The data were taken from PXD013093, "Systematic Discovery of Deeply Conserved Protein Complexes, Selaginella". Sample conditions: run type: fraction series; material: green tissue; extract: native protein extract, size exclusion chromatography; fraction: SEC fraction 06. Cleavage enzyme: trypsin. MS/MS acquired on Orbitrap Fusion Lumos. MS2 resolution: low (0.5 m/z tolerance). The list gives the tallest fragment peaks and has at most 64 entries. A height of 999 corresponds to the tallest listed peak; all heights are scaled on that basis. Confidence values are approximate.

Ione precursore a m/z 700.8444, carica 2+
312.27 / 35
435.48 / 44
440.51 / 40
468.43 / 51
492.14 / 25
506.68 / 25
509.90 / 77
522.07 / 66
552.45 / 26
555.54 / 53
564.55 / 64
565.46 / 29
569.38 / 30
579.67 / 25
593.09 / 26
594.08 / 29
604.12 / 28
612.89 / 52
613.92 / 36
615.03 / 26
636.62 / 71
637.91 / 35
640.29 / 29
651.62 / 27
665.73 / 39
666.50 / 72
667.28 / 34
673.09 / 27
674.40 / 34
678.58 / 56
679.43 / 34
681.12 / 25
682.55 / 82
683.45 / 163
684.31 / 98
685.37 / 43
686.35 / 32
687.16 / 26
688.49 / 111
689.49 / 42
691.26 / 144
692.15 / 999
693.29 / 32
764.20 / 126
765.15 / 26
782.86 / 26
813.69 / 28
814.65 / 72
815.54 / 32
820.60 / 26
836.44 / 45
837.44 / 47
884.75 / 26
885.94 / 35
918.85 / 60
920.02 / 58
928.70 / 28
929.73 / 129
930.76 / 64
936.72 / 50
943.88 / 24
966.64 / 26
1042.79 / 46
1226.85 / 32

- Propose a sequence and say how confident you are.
  ENDLDIHELFR, probability 0.99

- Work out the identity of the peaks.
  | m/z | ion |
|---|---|
| 435.48 | y3 |
| 564.55 | y4 |
| 565.46 | y4 isotope |
| 569.38 | b5-H2O |
| 682.55 | b6-H2O |
| 683.45 | b6-NH3 |
| 692.15 | parent-H2O++ |
| 814.65 | y6 |
| 815.54 | y6 isotope |
| 820.60 | b7-NH3 |
| 929.73 | y7 |
| 930.76 | y7 isotope |
| 966.64 | b8 |
| 1042.79 | y8 |
| 1226.85 | b10 |

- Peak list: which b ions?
  b8 and b10.

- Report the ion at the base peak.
  That's parent-H2O++ at m/z 692.15, in other words the whole peptide after loss of water.